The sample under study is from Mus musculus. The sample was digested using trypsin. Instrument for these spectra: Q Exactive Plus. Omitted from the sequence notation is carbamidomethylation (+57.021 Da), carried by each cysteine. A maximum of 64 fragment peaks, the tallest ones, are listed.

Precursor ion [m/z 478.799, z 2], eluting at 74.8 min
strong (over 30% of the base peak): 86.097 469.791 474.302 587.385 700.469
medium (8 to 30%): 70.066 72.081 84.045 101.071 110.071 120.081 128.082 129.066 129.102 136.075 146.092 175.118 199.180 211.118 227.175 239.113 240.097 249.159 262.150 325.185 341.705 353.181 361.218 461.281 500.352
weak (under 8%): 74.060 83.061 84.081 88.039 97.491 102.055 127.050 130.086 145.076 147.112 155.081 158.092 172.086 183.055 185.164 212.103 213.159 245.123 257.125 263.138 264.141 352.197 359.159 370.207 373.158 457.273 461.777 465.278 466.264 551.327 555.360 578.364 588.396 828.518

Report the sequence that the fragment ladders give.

The precursor m/z of 478.799 at charge 2+ translates to a neutral mass of 955.583 Da.

Series: y; read from: C-terminus; start: water plus a proton (19.018):
y1 175.118: +156.100 = R
y2 262.150: +87.032 = S
y3 361.218: +99.068 = V
y4 474.302: +113.084 = L/I
y5 587.385: +113.083 = L/I
y6 700.469: +113.084 = L/I
Remaining mass between the last y ion and MH+: 256.12 = perhaps Q + Q

b series | from N-terminus | start H+ (1.007):
b2 257.125: +256.118 = perhaps Q + Q
b3 370.207: +113.082 = L/I

Sequence with mass gaps: {256.118}LLLVSR. L = Leu or Ile.

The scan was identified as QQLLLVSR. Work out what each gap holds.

256.118: QQ, 256.117 by calculation
Calculated mass 955.581 Da; observed 955.583 Da.

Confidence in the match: 0.99
Peak identities:
  175.118 y1+ +R
  262.150 y2+ +S
  361.218 y3+ +V
  474.302 y4+ +L
  587.385 y5+ +L
  700.469 y6+ +L
  257.125 b2+ +QQ
  370.207 b3+ +L
  158.092 y1-NH3+
  245.123 y2-NH3+
  457.273 y4-NH3+
  239.113 b2-H2O+
  240.097 b2-NH3+
  352.197 b3-H2O+
  353.181 b3-NH3+
  465.278 b4-H2O+
  466.264 b4-NH3+
  578.364 b5-H2O+
  101.071 a1+
  469.791 precursor-H2O++
  185.164 int LV-CO
  199.180 int LL-CO
  213.159 int LV
  227.175 int LL
  72.081 V immonium
  84.045 Q-NH3 immonium
  86.097 L/I immonium